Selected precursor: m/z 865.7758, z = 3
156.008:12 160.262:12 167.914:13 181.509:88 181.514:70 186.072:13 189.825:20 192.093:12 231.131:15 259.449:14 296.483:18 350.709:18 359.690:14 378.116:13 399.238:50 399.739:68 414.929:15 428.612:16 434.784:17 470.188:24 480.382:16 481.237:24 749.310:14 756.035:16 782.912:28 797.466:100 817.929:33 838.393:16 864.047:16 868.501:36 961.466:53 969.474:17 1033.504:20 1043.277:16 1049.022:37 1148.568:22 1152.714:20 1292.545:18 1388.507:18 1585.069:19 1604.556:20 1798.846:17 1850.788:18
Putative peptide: M[Oxidation]TTDGQVLVAPADDPSLAPPLAPFR
Estimated confidence: 60%
Could also be: something unlisted (prob. 40%)
Fragment annotation: 797.466: y7, 961.466: b9, 399.238: y7++, 868.501: y8, 817.929: y16++, 350.709: y6++, 1798.846: b18, 749.310: b7

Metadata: The sample was prepared from Chlamydomonas reinhardtii. Proteins were cut into peptides with trypsin. The mass spectrometer was Orbitrap Eclipse.